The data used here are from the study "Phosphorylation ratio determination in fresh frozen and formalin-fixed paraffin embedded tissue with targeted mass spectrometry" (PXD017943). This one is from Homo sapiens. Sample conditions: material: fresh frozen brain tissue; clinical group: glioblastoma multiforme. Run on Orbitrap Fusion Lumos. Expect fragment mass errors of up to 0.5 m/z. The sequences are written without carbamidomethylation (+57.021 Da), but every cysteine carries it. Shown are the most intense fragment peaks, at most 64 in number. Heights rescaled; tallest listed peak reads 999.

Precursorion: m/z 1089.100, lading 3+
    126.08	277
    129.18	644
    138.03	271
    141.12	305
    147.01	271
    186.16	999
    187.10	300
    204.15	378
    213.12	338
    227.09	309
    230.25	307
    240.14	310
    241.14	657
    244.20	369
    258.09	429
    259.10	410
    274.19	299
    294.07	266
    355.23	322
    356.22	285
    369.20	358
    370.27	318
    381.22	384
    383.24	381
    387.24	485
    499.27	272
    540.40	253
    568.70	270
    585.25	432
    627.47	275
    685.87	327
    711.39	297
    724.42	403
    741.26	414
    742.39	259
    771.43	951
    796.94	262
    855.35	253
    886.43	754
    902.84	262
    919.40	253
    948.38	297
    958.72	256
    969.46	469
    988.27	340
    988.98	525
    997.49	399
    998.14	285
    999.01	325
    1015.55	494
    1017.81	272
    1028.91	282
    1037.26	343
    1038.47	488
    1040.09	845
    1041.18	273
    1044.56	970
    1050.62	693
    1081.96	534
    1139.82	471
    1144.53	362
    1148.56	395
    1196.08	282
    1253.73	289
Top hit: QEEEQDLDGEKGPS[Phospho]SEGPEEEDGEGFSFK 0.55; alternatively QEEEQDLDGEKGPSS[Phospho]EGPEEEDGEGFSFK 0.45
These differ only in where the modification sits.
Protein: Matrix-remodeling-associated protein 7 (MXRA7, P84157)
Protein positions: 114-142
Organism: Homo sapiens
Observed mass: 3264.278 Da
Peak labels (best match):
    126.08	277 <?>
    129.18	644 <y1-H2O>
    138.03	271 <?>
    141.12	305 <?>
    147.01	271 <y1>
    186.16	999 <?>
    187.10	300 <?>
    204.15	378 <?>
    213.12	338 <?>
    227.09	309 <?>
    230.25	307 <a2>
    240.14	310 <?>
    241.14	657 <?>
    244.20	369 <?>
    258.09	429 <b2>
    259.10	410 <?>
    274.19	299 <?>
    294.07	266 <y2>
    355.23	322 <?>
    356.22	285 <?>
    369.20	358 <?>
    370.27	318 <?>
    381.22	384 <y3>
    383.24	381 <?>
    387.24	485 <b3>
    499.27	272 <b4-NH3>
    540.40	253 <?>
    568.70	270 <?>
    585.25	432 <y5>
    627.47	275 <?>
    685.87	327 <?>
    711.39	297 <?>
    724.42	403 <?>
    741.26	414 <?>
    742.39	259 <?>
    771.43	951 <y7>
    796.94	262 <?>
    855.35	253 <b15++ or b7-NH3>
    886.43	754 <y8>
    902.84	262 <?>
    919.40	253 <?>
    948.38	297 <b17++ or b18-H3PO4++>
    958.72	256 <?>
    969.46	469 <?>
    988.27	340 <?>
    988.98	525 <?>
    997.49	399 <?>
    998.14	285 <y19-H3PO4++>
    999.01	325 <?>
    1015.55	494 <y9>
    1017.81	272 <?>
    1028.91	282 <?>
    1037.26	343 <?>
    1038.47	488 <?>
    1040.09	845 <?>
    1041.18	273 <?>
    1044.56	970 <b9>
    1050.62	693 <?>
    1081.96	534 <?>
    1139.82	471 <y21++>
    1144.53	362 <y10>
    1148.56	395 <?>
    1196.08	282 <?>
    1253.73	289 <?>